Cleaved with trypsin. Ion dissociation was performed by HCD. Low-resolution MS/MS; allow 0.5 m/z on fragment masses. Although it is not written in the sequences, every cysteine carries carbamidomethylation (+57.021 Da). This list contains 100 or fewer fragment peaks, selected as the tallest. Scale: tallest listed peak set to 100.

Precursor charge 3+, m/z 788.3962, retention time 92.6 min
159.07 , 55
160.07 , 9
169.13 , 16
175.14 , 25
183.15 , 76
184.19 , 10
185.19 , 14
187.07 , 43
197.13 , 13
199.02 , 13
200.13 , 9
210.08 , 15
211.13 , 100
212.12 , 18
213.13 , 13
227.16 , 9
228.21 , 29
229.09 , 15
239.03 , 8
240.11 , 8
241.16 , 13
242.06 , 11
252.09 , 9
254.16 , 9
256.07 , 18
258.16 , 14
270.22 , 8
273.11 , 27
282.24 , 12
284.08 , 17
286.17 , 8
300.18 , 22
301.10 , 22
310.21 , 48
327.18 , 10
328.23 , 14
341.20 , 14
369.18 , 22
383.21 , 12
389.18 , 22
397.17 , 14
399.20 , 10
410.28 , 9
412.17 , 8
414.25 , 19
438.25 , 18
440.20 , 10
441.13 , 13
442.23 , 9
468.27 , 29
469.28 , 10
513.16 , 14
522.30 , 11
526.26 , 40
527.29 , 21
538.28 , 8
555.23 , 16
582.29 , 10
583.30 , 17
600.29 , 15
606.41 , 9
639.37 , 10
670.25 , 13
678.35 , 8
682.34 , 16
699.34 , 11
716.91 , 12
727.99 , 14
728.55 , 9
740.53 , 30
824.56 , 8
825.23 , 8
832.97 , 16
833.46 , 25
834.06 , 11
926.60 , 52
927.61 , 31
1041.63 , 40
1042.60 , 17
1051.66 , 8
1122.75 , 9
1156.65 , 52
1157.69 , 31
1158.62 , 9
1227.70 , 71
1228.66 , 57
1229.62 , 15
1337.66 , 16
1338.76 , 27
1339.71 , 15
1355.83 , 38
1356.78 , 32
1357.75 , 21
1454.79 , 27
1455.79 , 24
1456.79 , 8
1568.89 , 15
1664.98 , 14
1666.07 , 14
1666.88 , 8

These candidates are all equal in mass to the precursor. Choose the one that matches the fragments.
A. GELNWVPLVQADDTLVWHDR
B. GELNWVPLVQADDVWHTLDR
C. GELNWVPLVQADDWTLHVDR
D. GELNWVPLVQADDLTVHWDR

The answer is C, GELNWVPLVQADDWTLHVDR.

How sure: 0.99
Peak labels:
m/z 1227.70: y10
m/z 1228.66: y10 13C
m/z 159.07: imm(W)
m/z 1156.65: y9
m/z 926.60: y7
m/z 187.07: b2
m/z 526.26: y4
m/z 1041.63: y8
m/z 1355.83: y11
m/z 1356.78: y11 13C
m/z 1157.69: y9 13C
m/z 927.61: y7 13C
m/z 740.53: y6
m/z 1454.79: y12
m/z 175.14: y1
m/z 1455.79: y12 13C
m/z 389.18: y3
m/z 300.18: b3
m/z 414.25: b4
m/z 1042.60: y8 13C
m/z 832.97: y14 2+
m/z 169.13: b2-H2O
m/z 600.29: b5
m/z 727.99: y12 2+
m/z 1666.07: y14 13C
m/z 1664.98: y14
m/z 282.24: b3-H2O
m/z 639.37: y5
m/z 410.28: y10 3+
m/z 678.35: y11 2+